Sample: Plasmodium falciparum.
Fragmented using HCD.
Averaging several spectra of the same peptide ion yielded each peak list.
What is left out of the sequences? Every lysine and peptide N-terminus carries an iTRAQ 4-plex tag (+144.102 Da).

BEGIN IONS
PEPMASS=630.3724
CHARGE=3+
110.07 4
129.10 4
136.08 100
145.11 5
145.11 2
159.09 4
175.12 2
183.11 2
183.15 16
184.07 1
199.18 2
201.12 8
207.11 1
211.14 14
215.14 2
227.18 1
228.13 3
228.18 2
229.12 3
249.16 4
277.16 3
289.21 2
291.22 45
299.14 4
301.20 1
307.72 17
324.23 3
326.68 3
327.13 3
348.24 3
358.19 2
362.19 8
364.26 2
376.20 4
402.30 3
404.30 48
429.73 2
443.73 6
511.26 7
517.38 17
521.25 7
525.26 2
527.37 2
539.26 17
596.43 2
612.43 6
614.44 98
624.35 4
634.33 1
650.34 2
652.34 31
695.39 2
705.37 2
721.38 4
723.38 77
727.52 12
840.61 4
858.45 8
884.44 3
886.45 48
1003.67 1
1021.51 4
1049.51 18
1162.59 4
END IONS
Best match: GSSYLAYYLLPLLK
Conf.: almost certain
Modifications: only the fixed ones | Calculated monoisotopic mass: 1888.0954 Da | Protein's organism: Plasmodium falciparum | Order not shown by the fragments: G1-S3
Labelled peaks: 136.08: immonium Y, 614.44: y(4), 723.38: b(6), 886.45: b(7), 404.30: y(2), 291.22: y(1), 652.34: b(5), 1049.51: b(8), 307.72: y(4)++, 517.38: y(3), 539.26: b(4), 183.15: LP-CO internal, 211.14: LP internal, 727.52: y(5), 858.45: a(7), 511.26: a(4), 521.25: b(4)-H2O, 145.11: intact tag, 624.35: a(5), 1021.51: a(8), 1162.59: b(9), 249.16: YL-CO internal, 840.61: y(6), 376.20: b(3), 299.14: YY-CO internal, 277.16: YL internal, 324.23: LLP internal, 327.13: YY internal, 199.18: LL-CO internal, 695.39: a(6), 358.19: b(3)-H2O, 364.26: y(5)++, 596.43: y(4)-H2O, 705.37: b(6)-H2O, 227.18: LL internal, 1003.67: y(7), 634.33: b(5)-H2O